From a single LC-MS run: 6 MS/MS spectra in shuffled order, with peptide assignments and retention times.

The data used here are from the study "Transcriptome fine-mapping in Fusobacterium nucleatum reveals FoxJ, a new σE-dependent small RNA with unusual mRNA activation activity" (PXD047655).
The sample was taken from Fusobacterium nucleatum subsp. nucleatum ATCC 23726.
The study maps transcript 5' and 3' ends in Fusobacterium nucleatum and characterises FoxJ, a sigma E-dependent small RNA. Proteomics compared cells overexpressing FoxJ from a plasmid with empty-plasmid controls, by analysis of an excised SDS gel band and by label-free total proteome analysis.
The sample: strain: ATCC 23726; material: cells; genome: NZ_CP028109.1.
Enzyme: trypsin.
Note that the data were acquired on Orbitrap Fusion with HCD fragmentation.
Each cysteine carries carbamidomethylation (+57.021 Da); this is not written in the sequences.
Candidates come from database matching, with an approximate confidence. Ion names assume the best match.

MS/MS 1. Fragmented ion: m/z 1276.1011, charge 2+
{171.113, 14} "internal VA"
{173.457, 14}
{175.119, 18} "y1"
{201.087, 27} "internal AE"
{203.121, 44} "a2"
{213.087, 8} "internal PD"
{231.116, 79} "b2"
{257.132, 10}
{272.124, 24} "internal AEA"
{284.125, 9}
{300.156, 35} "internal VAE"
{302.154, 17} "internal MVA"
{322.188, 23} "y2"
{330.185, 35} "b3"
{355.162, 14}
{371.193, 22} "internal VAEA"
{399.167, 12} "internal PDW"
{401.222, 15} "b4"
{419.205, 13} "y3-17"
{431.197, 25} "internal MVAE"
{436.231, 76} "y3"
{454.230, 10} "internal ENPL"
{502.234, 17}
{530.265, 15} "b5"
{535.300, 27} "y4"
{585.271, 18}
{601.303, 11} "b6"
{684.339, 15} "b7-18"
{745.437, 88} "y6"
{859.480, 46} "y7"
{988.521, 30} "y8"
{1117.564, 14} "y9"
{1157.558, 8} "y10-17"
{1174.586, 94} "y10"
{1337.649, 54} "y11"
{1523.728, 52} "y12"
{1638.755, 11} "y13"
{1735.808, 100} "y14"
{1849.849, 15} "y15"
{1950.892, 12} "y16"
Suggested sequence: VMVAEATNPDWYGEENPLVNFR (secure, 99%)
Eluted at 110.0 min

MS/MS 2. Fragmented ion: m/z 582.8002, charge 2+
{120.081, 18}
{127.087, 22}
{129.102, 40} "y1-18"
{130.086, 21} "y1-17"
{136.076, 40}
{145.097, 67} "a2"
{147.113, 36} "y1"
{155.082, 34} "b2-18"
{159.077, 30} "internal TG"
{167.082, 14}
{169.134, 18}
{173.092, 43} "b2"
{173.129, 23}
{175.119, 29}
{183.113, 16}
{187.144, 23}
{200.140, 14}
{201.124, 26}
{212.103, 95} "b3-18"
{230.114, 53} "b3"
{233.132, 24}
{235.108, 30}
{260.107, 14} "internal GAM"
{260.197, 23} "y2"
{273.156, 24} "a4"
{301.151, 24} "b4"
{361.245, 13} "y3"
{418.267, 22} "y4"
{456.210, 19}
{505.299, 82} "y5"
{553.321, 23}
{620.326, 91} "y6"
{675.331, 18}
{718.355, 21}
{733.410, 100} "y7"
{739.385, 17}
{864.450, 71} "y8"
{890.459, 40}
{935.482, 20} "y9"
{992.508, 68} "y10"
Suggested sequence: ATGAMLDSGTLK (secure, 99%)
Eluted at 57.3 min

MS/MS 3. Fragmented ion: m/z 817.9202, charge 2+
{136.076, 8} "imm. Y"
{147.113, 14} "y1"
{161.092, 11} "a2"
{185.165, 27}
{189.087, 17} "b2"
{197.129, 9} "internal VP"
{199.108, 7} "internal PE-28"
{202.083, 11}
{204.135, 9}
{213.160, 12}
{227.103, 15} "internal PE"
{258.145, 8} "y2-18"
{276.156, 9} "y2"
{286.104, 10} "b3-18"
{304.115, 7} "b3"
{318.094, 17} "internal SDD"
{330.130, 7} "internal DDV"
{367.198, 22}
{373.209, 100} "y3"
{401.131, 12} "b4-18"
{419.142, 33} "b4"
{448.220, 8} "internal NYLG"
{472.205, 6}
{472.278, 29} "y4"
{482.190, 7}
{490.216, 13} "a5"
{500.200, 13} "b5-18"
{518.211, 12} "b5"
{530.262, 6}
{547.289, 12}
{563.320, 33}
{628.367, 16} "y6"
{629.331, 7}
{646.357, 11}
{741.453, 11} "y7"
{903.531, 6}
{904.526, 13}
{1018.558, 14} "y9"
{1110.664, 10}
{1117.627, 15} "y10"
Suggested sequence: TSDDVVNYLGVVPEK (secure, 99%)
Eluted at 90.1 min

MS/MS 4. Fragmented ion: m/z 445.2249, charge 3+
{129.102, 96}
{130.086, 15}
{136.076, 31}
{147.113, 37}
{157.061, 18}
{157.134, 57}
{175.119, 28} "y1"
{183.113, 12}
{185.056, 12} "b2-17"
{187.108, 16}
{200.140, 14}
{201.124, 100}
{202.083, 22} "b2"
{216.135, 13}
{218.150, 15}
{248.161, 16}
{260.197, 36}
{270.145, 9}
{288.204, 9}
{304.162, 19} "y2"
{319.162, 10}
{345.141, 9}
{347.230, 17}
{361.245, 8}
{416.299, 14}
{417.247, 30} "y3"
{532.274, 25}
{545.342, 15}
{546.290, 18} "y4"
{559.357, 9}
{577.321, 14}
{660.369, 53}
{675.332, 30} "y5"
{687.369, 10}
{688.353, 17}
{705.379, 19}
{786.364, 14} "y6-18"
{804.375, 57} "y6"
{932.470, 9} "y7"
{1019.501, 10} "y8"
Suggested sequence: SNLSKEEEIER (secure, 99%)
Eluted at 38.4 min

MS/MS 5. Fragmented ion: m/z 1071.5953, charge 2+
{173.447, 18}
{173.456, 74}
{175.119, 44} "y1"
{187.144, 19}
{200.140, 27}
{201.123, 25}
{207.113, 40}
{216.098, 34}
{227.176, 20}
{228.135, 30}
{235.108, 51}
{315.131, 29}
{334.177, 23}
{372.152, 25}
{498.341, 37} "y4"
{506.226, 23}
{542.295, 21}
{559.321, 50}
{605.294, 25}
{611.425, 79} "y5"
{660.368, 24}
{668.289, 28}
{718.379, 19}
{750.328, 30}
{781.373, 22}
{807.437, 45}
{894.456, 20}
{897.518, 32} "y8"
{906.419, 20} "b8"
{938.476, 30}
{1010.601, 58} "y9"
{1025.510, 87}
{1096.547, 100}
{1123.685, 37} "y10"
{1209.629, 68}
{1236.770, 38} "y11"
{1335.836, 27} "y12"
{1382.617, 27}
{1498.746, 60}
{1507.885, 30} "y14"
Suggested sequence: IKDYDGDVLIINGDIPLIR (secure, 99%)
Eluted at 109.4 min

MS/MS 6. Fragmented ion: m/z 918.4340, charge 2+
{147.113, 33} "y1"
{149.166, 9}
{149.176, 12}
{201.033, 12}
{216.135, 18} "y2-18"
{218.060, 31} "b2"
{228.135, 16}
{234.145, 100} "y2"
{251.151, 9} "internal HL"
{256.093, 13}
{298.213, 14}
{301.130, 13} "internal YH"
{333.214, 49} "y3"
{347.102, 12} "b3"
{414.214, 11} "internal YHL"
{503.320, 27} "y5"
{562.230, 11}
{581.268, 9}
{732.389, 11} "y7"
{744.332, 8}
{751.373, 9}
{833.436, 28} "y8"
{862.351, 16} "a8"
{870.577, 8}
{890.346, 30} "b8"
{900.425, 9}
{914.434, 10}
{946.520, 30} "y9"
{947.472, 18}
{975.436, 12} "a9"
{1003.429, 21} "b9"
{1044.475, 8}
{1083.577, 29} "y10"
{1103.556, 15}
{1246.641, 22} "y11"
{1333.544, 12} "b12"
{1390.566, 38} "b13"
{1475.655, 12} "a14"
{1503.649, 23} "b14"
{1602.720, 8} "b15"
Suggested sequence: GCESGVYHLTNDGIVSK (secure, 99%)
Eluted at 64.2 min